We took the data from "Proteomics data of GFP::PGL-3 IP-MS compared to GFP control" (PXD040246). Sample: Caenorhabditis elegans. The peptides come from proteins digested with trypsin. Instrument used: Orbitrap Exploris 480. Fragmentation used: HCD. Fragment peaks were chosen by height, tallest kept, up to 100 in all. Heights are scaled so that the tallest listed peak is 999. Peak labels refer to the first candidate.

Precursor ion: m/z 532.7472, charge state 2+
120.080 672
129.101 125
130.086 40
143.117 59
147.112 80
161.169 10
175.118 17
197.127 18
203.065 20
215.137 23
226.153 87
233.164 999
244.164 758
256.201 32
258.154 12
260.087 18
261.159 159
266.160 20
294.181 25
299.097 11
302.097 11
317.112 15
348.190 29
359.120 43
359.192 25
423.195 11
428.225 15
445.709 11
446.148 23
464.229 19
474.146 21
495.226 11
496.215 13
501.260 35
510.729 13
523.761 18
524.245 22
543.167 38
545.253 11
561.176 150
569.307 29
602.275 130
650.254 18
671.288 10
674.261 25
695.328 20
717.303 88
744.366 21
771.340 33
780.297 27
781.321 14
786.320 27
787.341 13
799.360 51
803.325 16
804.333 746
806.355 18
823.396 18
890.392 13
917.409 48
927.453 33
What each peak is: 147.112 y1, 244.164 y2, 359.192 y3, 545.253 y5, 602.275 y6, 717.303 y7, 804.333 y8, 917.409 y9, 261.159 b2, 348.190 b3, 129.101 y1-H2O, 130.086 y1-NH3, 226.153 y2-H2O, 786.320 y8-H2O, 233.164 a2, 203.065 internal SD, 260.087 internal SDG, 302.097 internal GED, 359.120 internal DGGE, 120.080 imm F
Sequences that fit:
1) FISDGGEDPK (prob. 99%)
Modifications: none; Molecular formula: C46H69N11O18; Calculated monoisotopic mass: 1063.4822 Da; Intensity explained: 80%; Bond coverage: 8 of 9; From protein: Puromycin-sensitive aminopeptidase (pam-1, Q4TT88); Precursor neutral mass: 1063.480 Da